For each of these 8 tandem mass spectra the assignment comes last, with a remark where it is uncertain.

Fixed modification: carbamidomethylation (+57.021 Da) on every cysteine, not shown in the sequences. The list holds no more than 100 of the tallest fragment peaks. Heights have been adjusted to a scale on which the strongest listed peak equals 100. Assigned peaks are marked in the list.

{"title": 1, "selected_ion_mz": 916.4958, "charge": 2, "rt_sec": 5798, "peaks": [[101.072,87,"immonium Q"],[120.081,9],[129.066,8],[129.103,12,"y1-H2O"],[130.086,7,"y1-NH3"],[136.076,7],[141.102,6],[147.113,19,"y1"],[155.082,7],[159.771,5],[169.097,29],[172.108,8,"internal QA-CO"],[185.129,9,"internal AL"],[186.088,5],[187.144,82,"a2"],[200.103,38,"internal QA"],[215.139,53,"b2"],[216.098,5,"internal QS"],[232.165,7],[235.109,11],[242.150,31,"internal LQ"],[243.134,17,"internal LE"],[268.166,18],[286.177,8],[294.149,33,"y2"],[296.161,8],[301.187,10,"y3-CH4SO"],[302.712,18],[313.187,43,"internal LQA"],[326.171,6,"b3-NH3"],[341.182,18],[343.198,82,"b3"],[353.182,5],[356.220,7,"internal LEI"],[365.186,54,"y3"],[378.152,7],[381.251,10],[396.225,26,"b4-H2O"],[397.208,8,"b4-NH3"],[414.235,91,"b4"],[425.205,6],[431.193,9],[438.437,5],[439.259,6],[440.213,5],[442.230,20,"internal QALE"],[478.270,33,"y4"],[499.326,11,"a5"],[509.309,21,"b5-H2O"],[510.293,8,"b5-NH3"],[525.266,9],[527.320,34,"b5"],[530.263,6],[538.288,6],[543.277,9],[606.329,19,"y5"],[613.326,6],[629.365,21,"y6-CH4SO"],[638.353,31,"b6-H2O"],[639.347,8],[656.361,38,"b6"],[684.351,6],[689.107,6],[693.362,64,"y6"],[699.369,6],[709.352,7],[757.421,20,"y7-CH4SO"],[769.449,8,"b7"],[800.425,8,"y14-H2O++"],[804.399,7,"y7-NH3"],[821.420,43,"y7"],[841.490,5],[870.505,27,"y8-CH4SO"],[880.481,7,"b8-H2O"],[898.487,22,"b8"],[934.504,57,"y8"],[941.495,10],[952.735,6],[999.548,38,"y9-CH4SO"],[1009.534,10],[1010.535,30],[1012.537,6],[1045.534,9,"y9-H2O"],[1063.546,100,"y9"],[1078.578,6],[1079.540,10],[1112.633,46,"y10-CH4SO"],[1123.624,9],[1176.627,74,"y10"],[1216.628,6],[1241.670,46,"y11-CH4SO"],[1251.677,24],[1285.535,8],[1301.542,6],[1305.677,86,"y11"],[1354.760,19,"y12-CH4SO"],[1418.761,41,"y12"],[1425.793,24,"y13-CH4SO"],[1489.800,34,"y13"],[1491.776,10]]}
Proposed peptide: TLQALEIELQSQLAM[Oxidation]K [99%]
PTMs: oxidation on M15 | Explained intensity: 80% | From protein: Keratin, type I cytoskeletal 24 (KRT24, Q2M2I5) | Observed mass: 1830.977 Da

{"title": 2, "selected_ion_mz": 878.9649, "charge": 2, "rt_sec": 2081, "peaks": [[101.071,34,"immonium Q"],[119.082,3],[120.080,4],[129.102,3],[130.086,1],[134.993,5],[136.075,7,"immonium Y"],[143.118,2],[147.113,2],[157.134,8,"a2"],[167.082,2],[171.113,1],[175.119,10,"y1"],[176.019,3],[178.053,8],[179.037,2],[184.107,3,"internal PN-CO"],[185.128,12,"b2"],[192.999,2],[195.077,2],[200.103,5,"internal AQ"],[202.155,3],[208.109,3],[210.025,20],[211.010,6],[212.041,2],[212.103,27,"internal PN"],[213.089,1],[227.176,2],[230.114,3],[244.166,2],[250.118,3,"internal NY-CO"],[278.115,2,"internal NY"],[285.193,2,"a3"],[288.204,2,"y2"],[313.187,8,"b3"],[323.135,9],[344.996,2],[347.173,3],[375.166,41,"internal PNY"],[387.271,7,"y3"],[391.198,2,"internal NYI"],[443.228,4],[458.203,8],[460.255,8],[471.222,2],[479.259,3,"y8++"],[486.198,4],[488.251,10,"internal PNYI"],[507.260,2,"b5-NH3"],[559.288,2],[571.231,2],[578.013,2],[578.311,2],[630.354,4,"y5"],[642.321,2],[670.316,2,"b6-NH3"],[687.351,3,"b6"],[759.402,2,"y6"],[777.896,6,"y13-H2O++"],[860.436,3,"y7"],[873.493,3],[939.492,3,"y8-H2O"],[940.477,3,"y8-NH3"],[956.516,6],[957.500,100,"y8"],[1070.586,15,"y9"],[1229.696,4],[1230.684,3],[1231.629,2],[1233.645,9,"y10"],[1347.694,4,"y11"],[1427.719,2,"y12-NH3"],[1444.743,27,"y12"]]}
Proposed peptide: IAQPNYIPTQ[Deamidated]QDVLR [90%] or IAQPNYIPTQQ[Deamidated]DVLR [5%]
PTMs: deamidation on Q10 | Explained intensity: 72% | From protein: Guanine nucleotide-binding protein G(i) subunit alpha-1 (GNAI1, P63096) | Observed mass: 1755.915 Da

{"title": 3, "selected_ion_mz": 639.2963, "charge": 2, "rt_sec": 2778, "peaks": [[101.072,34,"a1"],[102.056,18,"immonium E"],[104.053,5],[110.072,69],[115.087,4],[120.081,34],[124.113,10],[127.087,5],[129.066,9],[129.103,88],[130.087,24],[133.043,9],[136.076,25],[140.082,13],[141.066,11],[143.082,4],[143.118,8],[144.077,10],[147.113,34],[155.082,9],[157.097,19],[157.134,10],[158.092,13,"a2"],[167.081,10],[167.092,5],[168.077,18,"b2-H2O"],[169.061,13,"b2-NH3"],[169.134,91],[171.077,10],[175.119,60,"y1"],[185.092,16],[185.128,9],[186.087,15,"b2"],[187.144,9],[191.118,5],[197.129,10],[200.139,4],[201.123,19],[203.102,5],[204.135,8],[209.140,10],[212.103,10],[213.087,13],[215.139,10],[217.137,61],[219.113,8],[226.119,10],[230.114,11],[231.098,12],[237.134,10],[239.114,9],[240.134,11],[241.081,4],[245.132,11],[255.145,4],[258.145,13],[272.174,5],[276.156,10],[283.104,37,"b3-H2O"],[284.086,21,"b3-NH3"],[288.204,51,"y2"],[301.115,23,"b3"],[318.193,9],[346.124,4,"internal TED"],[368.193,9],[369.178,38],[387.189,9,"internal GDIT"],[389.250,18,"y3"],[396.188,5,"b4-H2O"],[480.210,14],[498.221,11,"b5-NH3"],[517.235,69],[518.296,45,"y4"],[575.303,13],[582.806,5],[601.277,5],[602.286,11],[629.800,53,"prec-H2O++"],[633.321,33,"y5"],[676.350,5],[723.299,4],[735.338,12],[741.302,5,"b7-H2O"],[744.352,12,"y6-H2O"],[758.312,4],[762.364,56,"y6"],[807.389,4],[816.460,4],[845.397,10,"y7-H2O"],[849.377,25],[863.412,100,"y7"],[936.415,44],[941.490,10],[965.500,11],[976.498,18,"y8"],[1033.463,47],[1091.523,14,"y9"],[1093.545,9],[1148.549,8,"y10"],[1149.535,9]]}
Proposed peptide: QGDITEDETIR as its M+1 isotope [90%]
PTMs: none | Explained intensity: 37% | From protein: Vacuolar protein-sorting-associated protein 36 (VPS36, Q86VN1) | Observed mass: 1276.578 Da (M+1 peak)

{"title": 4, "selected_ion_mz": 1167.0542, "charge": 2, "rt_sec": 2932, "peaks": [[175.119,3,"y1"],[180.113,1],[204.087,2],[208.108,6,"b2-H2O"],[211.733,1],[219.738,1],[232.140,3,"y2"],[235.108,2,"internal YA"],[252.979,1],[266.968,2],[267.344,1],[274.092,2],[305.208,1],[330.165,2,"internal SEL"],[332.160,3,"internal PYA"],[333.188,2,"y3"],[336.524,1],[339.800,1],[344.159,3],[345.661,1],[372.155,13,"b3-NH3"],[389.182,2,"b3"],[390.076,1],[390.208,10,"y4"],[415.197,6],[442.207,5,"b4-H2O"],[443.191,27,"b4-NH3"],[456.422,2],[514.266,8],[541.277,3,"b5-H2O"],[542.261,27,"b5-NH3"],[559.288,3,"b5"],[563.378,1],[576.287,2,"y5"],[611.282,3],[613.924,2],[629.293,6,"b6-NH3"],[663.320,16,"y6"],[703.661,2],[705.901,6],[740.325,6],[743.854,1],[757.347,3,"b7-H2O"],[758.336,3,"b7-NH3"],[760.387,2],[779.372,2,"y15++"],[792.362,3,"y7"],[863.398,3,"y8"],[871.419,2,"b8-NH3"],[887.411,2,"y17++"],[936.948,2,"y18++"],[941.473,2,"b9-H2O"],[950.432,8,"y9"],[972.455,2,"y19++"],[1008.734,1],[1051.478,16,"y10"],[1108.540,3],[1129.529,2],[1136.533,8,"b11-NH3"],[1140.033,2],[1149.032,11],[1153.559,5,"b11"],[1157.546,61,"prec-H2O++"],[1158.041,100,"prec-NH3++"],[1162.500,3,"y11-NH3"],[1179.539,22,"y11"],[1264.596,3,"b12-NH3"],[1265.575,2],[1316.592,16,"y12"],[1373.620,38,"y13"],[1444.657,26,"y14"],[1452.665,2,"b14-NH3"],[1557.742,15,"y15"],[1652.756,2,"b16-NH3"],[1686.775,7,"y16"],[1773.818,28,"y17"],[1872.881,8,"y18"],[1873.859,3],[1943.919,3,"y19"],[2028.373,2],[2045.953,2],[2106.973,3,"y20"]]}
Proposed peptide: QPYAVSELAGHQTSAESWGTGR as its M+1 isotope [90%]
PTMs: none | Explained intensity: 86% | From protein: Large ribosomal subunit protein uL4 (RPL4, P36578) | Observed mass: 2332.094 Da (M+1 peak)

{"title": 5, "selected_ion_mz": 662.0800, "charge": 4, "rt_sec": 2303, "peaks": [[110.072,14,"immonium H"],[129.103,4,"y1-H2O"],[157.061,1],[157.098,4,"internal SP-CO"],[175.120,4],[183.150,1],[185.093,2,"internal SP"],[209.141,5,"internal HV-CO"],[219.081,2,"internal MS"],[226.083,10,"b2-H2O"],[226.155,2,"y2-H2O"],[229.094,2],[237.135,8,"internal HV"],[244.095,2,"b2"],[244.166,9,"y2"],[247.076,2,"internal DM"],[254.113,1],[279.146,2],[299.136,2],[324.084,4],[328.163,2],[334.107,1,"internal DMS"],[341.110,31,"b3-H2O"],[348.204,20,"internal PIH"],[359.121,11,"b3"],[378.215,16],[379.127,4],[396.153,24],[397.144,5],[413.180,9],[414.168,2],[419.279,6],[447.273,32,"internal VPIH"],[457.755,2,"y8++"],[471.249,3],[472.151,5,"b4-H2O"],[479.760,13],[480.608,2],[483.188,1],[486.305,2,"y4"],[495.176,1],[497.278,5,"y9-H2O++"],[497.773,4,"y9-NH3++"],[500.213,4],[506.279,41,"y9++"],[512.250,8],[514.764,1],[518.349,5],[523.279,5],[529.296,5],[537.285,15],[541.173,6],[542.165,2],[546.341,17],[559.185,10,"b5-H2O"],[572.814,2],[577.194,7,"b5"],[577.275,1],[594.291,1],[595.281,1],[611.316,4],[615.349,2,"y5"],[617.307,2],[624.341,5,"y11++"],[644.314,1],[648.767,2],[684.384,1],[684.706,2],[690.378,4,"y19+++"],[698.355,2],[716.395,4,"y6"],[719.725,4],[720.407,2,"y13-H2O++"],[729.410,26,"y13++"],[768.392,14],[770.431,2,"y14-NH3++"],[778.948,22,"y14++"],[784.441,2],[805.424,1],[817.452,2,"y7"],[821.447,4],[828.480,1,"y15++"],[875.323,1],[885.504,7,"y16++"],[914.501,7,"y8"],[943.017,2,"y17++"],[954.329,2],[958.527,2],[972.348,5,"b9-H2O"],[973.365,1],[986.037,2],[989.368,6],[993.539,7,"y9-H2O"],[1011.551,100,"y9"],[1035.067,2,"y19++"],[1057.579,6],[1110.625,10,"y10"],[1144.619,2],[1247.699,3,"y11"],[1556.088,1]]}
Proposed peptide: ENDMSPSN[Deamidated]NVVPIHVPPTTENKPK [70%] or ENDMSPSNN[Deamidated]VVPIHVPPTTENKPK [25%]
From protein: Ras-related protein Rab-11A (RAB11A, P62491) | Observed mass: 2644.291 Da

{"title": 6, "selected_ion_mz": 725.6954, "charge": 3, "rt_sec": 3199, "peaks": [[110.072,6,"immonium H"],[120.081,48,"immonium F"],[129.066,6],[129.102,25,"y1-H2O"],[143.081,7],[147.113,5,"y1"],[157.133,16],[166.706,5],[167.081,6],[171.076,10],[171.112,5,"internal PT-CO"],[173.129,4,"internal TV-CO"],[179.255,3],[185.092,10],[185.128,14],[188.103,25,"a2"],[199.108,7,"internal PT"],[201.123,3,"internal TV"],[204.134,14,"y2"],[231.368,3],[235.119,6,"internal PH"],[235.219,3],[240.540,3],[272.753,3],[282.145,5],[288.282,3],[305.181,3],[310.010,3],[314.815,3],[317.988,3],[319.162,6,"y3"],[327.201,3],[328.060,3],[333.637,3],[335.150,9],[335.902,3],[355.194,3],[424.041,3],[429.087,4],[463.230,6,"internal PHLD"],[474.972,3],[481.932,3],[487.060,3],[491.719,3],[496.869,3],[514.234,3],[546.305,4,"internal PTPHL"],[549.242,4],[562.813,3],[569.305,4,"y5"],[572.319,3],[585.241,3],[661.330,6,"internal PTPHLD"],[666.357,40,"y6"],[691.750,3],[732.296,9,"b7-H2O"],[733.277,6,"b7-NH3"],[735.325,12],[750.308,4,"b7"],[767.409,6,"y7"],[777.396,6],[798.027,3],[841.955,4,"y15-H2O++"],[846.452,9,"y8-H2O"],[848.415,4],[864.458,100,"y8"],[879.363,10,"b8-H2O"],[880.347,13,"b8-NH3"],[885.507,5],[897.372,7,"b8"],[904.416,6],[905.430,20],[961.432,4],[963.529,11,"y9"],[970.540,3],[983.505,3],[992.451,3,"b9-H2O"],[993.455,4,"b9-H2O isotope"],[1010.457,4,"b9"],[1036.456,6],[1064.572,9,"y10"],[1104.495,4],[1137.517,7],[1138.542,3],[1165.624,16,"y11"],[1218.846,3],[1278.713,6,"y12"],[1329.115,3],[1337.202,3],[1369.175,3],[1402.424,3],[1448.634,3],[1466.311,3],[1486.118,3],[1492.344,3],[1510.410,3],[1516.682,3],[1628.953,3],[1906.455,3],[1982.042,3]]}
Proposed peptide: NTN[Deamidated]GSQFFITTVPTPHLDGK [75%] or N[Deamidated]TNGSQFFITTVPTPHLDGK [15%]
From protein: Peptidyl-prolyl cis-trans isomerase D (PPID, Q08752) | Observed mass: 2174.064 Da

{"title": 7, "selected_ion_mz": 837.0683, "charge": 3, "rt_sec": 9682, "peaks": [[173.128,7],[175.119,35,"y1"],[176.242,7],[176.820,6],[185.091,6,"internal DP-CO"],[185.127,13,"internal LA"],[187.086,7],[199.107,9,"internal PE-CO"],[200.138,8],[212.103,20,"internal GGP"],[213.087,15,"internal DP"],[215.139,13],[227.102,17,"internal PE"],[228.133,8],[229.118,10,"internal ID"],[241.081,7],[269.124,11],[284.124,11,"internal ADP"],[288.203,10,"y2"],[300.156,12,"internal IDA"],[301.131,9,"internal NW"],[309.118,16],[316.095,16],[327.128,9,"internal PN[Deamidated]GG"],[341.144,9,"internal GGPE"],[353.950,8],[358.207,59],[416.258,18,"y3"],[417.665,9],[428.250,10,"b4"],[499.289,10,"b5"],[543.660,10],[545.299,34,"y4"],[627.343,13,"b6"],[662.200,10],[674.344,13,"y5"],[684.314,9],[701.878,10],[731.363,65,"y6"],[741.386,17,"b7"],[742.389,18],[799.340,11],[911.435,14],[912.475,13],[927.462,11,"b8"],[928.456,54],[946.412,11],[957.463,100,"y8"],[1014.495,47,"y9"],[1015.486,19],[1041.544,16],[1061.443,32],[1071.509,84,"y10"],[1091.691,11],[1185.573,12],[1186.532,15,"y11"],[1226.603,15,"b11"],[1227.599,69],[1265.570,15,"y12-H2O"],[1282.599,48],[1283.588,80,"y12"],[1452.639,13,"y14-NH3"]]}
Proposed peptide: KIDAAQNWLADPN[Deamidated]GGPEGEEQIR [60%] or KIDAAQN[Deamidated]WLADPNGGPEGEEQIR [35%]
From protein: Vinculin (VCL, P18206) | Observed mass: 2508.183 Da

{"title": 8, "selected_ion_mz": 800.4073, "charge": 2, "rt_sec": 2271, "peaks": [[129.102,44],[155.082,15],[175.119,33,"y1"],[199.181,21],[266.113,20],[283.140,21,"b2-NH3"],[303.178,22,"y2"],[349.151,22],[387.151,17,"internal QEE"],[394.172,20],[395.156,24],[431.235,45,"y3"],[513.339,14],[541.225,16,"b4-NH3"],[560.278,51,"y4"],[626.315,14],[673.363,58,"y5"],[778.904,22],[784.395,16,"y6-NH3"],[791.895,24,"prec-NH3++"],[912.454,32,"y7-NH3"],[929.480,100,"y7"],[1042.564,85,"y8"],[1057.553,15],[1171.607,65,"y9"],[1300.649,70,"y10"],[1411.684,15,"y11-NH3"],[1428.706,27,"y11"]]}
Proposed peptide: [Carbamyl]-KQEELQQLEQQR [99%]
PTMs: carbamylation on the N-terminus | Explained intensity: 75% | From protein: Plectin (PLEC, Q15149) | Observed mass: 1598.800 Da

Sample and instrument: Sample from Homo sapiens. The protease used was trypsin. MS2 fragmentation method: HCD.